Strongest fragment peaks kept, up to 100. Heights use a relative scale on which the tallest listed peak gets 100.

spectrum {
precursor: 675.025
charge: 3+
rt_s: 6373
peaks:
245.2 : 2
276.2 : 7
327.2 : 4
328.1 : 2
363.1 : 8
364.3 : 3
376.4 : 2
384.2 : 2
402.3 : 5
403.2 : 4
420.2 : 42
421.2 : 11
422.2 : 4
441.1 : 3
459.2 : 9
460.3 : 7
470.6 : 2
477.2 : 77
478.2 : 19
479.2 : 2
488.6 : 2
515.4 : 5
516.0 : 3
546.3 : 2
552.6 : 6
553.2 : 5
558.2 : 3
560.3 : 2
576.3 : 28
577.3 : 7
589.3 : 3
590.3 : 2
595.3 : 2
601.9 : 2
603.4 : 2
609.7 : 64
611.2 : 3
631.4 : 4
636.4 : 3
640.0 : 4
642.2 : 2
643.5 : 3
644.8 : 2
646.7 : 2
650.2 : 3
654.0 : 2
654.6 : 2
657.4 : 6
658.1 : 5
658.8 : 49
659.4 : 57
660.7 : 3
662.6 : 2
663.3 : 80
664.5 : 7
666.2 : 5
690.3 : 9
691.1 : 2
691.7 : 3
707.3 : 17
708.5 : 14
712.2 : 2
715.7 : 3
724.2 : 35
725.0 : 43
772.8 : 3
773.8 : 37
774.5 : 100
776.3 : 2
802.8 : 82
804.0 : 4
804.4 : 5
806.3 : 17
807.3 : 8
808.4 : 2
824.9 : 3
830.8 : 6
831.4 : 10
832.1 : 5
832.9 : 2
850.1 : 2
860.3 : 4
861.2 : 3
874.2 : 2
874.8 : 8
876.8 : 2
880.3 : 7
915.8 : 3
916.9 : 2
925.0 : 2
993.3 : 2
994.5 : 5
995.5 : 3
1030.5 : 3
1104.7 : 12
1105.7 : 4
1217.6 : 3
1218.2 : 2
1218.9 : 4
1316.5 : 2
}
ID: [TMT6plex]-LSTSEIDEIVMVGGSTR
Estimated probability: 99%
Theoretical neutral mass: 2022.0506 Da
Bond coverage: 9 of 16
Protein: Chaperone protein DnaK (dnaK, B1X4G7)
Location: 323-339
Observed mass: 2022.053 Da
Stretches of unproven order: L1-I6, D7-E8, T16-R17
Annotated peaks: 276.2 -> y2, 363.1 -> y3, 420.2 -> y4, 421.2 -> y4 iso1, 459.2 -> y5-H2O, 477.2 -> y5, 478.2 -> y5 iso1, 576.3 -> y6, 577.3 -> y6 iso1, 609.7 -> b9^2+, 658.8 -> b10^2+, 690.3 -> y7-NH3, 691.1 -> y7-NH3 iso1, 707.3 -> y7, 724.2 -> b11^2+, 773.8 -> b12^2+, 802.8 -> b13^2+, 806.3 -> y8, 807.3 -> y8 iso1, 831.4 -> b14^2+, 860.3 -> b6, 874.8 -> b15^2+, 1104.7 -> b8, 1105.7 -> b8 iso1, 1217.6 -> b9

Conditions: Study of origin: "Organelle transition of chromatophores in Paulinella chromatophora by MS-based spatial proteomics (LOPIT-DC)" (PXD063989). Sample from Paulinella chromatophora. Sample conditions: material: cells; channels: 10 differential centrifugation fractions plus whole cell lysate. Digestion of the proteins employed trypsin. These are CID spectra acquired on Orbitrap Fusion Lumos. Low-resolution MS/MS; allow 0.5 m/z on fragment masses.